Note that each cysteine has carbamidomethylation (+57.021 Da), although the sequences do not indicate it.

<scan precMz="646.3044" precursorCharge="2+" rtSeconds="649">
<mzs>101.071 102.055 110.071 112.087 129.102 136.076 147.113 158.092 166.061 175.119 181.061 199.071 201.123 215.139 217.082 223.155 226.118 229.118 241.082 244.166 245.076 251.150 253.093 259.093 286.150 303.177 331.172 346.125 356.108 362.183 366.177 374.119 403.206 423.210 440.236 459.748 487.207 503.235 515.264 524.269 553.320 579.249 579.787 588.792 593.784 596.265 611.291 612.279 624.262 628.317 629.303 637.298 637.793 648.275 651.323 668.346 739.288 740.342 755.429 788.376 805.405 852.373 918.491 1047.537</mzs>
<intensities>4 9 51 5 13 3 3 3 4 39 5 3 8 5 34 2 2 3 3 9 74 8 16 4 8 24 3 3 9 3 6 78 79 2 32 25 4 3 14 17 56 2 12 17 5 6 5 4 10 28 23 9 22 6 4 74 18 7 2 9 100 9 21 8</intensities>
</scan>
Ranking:
  DEEIHDLHQR (confidence 99%)
Mods: none
From protein: Epoxide hydrolase 1 (EPHX1, P07099)
Protein's organism: Homo sapiens
Measured neutral mass: 1290.594 Da
Residues the ladder does not order: none
Peaks accounted for:
  101.071 imm(Q)
  102.055 imm(E)
  110.071 imm(H)
  112.087 imm(R-NH3)
  158.092 y1-NH3+
  175.119 y1+
  201.123 internal DL-CO
  217.082 a2+
  223.155 internal IH-CO
  229.118 internal DL
  241.082 internal EE-H2O
  245.076 b2+
  251.150 internal IH
  253.093 internal HD
  259.093 internal EE
  286.150 y2-NH3+
  303.177 y2+
  346.125 a3+
  356.108 b3-H2O+
  366.177 internal IHD
  374.119 b3+
  403.206 y6++
  423.210 y3-NH3+
  440.236 y3+
  459.748 y7++
  487.207 b4+
  503.235 internal HDLH
  515.264 y8-H2O++
  524.269 y8++
  553.320 y4+
  579.787 y9-H2O++
  588.792 y9++
  596.265 a5+
  624.262 b5+
  637.298 prec-H2O++
  637.793 prec-NH3++
  651.323 y5-NH3+
  668.346 y5+
  739.288 b6+
  788.376 y6-NH3+
  805.405 y6+
  852.373 b7+
  918.491 y7+
  1047.537 y8+

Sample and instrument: Sample source (organism): Homo sapiens. Which fragmentation method? HCD.